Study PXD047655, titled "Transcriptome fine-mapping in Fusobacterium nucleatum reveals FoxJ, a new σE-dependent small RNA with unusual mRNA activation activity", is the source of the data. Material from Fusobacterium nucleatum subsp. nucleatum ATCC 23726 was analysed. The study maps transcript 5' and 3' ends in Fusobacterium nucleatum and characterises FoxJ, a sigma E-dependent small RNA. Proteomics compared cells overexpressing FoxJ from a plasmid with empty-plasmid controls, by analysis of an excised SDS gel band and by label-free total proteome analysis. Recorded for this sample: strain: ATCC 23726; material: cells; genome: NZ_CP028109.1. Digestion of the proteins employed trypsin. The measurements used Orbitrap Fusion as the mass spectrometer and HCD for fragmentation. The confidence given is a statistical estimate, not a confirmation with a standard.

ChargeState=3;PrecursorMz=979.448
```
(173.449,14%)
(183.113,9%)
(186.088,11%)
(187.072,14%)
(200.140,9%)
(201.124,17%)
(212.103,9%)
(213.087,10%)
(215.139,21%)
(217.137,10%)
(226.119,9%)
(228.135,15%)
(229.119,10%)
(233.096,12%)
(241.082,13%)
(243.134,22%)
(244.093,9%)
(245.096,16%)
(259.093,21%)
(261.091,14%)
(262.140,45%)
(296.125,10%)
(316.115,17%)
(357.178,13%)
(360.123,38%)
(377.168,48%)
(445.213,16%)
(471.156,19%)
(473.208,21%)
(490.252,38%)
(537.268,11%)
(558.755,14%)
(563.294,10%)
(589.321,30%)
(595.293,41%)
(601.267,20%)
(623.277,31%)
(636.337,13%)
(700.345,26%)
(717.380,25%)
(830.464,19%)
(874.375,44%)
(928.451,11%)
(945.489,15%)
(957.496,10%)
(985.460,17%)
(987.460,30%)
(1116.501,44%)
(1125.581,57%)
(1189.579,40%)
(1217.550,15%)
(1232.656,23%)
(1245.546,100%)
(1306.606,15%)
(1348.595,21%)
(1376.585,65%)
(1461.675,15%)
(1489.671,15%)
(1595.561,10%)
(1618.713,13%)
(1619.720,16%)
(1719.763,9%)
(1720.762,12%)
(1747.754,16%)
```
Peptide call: MENLRDDIEEMIEEPM[+15.9949]DIQVIDDK (prob. 99%)
Mods: oxidation on M16 | Molecular formula: C121H198N30O48S3 | Explained intensity: 80% | Protein match: DNA-directed RNA polymerase subunit alpha (rpoA, Q8RE44) | Residues: 233-256 | Protein's organism: Fusobacterium nucleatum | Neutral mass: 2935.322 Da
Annotated peaks:
200.140: NL-28 internal
201.124: DI-28 internal
215.139: IE-28 internal
228.135: NL internal
229.119: DI internal
233.096: a(2)
241.082: EE-18 internal
243.134: IE internal
244.093: EN internal
245.096: PM[+15.9949] internal
259.093: EE internal
261.091: b(2)
262.140: y(2)
357.178: ENL internal
360.123: PM[+15.9949]D internal
377.168: y(3)
473.208: PM[+15.9949]DI internal
490.252: y(4)
558.755: b(9)^2
563.294: y(10)-64^2
589.321: y(5)
595.293: y(10)^2
601.267: PM[+15.9949]DIQ internal
623.277: b(10)^2
717.380: y(6)
830.464: y(7)
874.375: b(7)
945.489: y(8)
987.460: b(8)
1116.501: b(9)
1125.581: y(10)-64
1189.579: y(10)
1217.550: a(10)
1245.546: b(10)
1348.595: a(11)
1376.585: b(11)
1461.675: a(12)
1489.671: b(12)
1618.713: b(13)
1619.720: b(13)+i
1719.763: a(14)
1720.762: a(14)+i
1747.754: b(14)